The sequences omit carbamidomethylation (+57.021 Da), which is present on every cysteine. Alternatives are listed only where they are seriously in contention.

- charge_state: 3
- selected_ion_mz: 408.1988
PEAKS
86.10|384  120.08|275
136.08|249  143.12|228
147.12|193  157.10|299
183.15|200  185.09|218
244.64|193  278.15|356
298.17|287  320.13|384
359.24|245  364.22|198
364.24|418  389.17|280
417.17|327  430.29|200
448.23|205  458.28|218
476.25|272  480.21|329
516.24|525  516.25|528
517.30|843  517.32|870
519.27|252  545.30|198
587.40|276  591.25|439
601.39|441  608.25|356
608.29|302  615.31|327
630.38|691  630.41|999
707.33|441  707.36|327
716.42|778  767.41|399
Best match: FGDPVVQSDMK
Estimated confidence: probable
Mods: none
Formula: C53H83N13O18S
Calculated monoisotopic mass: 1221.5700 Da
Precursor mass error: +3.8 ppm
Explained intensity: 23%
Bond coverage: 6 of 10
Source protein: Heat shock 70 kDa protein 1A (HSPA1A, P0DMV8)
Taxon: Homo sapiens
Neutral mass: 1221.575 Da
Fragment matches: 278.15 [y(2)], 480.21 [y(4)], 707.33 [y(6)], 320.13 [b(3)], 417.17 [b(4)], 516.25 [b(5)], 615.31 [b(6)], 591.25 [y(5)-NH3], 120.08 [immonium F]

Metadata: The sample was prepared from Homo sapiens. Peptides were generated by digestion with trypsin. The experiment used TripleTOF 5600 as its mass spectrometer.